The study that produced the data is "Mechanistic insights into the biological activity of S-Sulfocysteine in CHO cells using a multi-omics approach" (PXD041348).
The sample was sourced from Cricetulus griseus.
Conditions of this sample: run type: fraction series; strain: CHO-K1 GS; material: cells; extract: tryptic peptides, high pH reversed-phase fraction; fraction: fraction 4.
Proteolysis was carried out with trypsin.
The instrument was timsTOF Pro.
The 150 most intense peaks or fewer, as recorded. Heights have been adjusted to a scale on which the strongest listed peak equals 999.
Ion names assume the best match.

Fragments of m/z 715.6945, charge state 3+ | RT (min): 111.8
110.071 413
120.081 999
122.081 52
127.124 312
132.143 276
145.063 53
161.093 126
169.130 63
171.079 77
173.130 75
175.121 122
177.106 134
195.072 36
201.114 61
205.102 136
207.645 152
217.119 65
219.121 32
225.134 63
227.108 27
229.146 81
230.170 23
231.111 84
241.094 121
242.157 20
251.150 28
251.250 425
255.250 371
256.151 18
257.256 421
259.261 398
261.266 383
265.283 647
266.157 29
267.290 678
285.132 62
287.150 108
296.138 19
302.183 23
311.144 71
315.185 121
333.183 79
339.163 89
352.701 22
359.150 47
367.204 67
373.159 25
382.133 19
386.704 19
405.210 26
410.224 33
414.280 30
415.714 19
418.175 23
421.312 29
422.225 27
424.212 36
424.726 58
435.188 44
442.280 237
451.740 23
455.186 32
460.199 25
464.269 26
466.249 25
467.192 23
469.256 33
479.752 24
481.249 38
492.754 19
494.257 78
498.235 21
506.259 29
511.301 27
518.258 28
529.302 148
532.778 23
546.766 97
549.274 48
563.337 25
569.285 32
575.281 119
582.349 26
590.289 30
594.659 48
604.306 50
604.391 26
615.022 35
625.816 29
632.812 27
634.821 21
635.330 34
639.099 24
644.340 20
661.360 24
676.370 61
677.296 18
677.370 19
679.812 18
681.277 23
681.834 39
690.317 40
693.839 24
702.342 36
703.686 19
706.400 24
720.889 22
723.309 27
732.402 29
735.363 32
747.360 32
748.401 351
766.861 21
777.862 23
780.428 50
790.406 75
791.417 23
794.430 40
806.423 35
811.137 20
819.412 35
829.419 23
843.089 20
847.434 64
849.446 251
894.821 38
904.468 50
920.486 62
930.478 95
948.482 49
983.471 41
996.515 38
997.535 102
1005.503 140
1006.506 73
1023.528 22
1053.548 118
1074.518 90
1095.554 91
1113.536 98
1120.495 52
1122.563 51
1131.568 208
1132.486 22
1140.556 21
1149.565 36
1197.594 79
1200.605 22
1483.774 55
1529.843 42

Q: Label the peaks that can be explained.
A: 175.121 y1 +R, 661.360 y5, 748.401 y6 +S, 849.446 y7 +T, 996.515 y8 +F, 1053.548 y9 +G, 1140.556 y10 +S, 1197.594 y11 +G, 735.363 y15++, 442.280 b1 +[+304.2071]-H, 529.302 b2 +S, 676.370 b3 +F, 367.204 b4++ +G, 790.406 b5 +G, 847.434 b6 +G, 948.482 b7 +T, 1005.503 b8 +G, 546.766 b9++ +S, 1149.565 b10 +G, 575.281 b10++, 418.175 y3-NH3, 644.340 y5-NH3, 518.258 y9-H2O++, 1122.563 y10-H2O, 590.289 y11-H2O++, 511.301 b2-H2O, 256.151 b2-H2O++, 386.704 b5-H2O++, 829.419 b6-H2O, 930.478 b7-H2O, 494.257 b8-H2O++, 1074.518 b9-H2O, 1131.568 b10-H2O, 414.280 a1, 920.486 a7, 110.071 H immonium, 120.081 F immonium, 127.124 reporter ion, 132.143 reporter ion, 677.370 b3 iso1, 1006.506 b8 iso1

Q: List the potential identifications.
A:
#1 [+304.2071]-HSFGGGTGSGFTSLLMER: 0.99

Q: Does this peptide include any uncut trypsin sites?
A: Missed sites: 0.

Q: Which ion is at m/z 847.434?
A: m/z 847.434, ion b6, the first 6 residues (HSFGGG), charge 1+.

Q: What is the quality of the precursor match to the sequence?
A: The calculated m/z comes out at 715.6955, for an error of -1.3 ppm.

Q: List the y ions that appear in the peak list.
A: y1, y5, y6, y7, y8, y9, y10, y11 and y15.